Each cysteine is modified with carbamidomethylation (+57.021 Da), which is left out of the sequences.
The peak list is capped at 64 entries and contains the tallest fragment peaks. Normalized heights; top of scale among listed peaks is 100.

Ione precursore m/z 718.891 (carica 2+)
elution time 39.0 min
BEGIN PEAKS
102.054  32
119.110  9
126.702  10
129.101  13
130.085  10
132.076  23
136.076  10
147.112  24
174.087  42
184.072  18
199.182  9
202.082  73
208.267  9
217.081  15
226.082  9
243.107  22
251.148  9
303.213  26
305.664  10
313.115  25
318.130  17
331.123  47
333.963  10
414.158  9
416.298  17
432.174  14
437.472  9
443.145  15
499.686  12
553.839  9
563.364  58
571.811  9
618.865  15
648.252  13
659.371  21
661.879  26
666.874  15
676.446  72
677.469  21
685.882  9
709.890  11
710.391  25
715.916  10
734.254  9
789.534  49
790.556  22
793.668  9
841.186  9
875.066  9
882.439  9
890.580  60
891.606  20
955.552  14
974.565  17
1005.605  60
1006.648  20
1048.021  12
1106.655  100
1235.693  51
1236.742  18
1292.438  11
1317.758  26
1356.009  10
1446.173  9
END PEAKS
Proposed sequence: NSETDTIIFIRK
Probability: 99%
Monoisotopic mass: 1435.7671 Da
Share of listed intensity explained: 62%
Protein: Myosin-binding protein C, slow-type (MYBPC1, Q00872)
Location: 889-900
Protein's organism: Homo sapiens
Measured neutral mass: 1435.767 Da
Stretches of unproven order: N1-S2
Fragment annotation: [(147.112, "y1"), (303.213, "y2"), (416.298, "y3"), (563.364, "y4"), (676.446, "y5"), (789.534, "y6"), (890.580, "y7"), (1005.605, "y8"), (1106.655, "y9"), (553.839, "y9²⁺"), (1235.693, "y10"), (202.082, "b2"), (331.123, "b3"), (432.174, "b4"), (648.252, "b6"), (129.101, "y1-H2O"), (130.085, "y1-NH3"), (184.072, "b2-H2O"), (313.115, "b3-H2O"), (414.158, "b4-H2O"), (174.087, "a2"), (709.890, "precursor-H2O²⁺"), (217.081, "int(SE)"), (318.130, "int(SET)"), (102.054, "imm. E")]

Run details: The sample material stems from Homo sapiens. The protein sample was treated with trypsin for digestion. MS2 fragmentation method: HCD.